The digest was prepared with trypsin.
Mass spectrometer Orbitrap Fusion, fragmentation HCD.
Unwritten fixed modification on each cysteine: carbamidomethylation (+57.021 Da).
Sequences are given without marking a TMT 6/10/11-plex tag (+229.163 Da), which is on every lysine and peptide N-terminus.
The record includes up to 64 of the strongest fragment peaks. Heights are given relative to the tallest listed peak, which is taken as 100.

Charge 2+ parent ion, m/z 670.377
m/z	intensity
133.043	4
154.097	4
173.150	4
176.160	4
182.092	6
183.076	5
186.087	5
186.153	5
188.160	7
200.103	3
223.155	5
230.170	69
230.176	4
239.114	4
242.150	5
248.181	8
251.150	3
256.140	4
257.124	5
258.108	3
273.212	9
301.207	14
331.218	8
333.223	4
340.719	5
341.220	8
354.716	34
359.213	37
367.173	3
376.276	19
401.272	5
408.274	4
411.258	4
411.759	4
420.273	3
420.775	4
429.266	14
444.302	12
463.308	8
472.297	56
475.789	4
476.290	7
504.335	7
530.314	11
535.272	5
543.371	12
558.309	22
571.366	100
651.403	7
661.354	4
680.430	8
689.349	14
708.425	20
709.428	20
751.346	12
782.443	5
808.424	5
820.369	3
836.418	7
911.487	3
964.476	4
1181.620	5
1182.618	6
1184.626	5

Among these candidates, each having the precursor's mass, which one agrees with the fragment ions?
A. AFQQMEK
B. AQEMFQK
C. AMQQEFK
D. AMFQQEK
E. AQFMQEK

B. Count the b and y ions that match: 3 for A, 11 for B, 3 for C, 3 for D and 5 for E.

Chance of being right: 99%
Labelled peaks: 376.276 is y1 | 504.335 is y2 | 651.403 is y3 | 782.443 is y4 | 911.487 is y5 | 301.207 is b1 | 429.266 is b2 | 558.309 is b3 | 689.349 is b4 | 836.418 is b5 | 964.476 is b6 | 411.258 is b2-H2O | 273.212 is a1 | 401.272 is a2 | 530.314 is a3 | 661.354 is a4 | 808.424 is a5 | 230.170 is intact tag